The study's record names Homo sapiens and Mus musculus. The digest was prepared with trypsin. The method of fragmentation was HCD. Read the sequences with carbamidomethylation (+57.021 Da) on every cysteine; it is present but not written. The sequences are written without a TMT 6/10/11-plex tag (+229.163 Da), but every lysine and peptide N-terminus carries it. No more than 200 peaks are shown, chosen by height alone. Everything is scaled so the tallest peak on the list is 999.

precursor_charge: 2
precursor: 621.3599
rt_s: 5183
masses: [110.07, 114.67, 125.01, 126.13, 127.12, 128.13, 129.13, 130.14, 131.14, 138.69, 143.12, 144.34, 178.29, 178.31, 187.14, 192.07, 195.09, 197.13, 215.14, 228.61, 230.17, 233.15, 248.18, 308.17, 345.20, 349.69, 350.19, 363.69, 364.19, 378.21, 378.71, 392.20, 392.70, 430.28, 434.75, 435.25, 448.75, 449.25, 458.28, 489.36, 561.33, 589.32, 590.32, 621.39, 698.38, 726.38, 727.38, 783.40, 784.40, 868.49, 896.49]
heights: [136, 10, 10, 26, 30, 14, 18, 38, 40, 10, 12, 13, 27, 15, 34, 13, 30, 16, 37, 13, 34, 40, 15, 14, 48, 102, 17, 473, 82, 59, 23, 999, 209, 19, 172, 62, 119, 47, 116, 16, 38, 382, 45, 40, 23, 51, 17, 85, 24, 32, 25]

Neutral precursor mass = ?
1240.705 Da, found by subtracting 1.00728 from the m/z and multiplying the difference by 2.

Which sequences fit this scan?
DLMHGLITL (confident, 99%)

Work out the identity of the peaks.
110.07 (imm. H); 126.13 (reporter); 127.12 (reporter); 128.13 (reporter); 129.13 (reporter); 130.14 (reporter); 131.14 (reporter); 195.09 (int HG); 215.14 (y2-H2O); 230.17 (cleaved tag); 233.15 (y2); 308.17 (int HGL); 345.20 (b1); 363.69 (b4++); 364.19 (b4++ iso1); 392.20 (b5++); 392.70 (b5++ iso1); 430.28 (a2); 448.75 (b6++); 449.25 (b6++ iso1); 458.28 (b2); 561.33 (a3); 589.32 (b3); 590.32 (b3 iso1); 698.38 (a4); 726.38 (b4); 727.38 (b4 iso1); 783.40 (b5); 784.40 (b5 iso1); 868.49 (a6); 896.49 (b6)

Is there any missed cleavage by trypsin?
None.

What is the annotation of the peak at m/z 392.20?
m/z 392.20 = b5++; the first 5 residues (DLMHG), charge 2+.

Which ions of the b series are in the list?
b1, b2, b3, b4, b5 and b6.

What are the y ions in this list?
y2.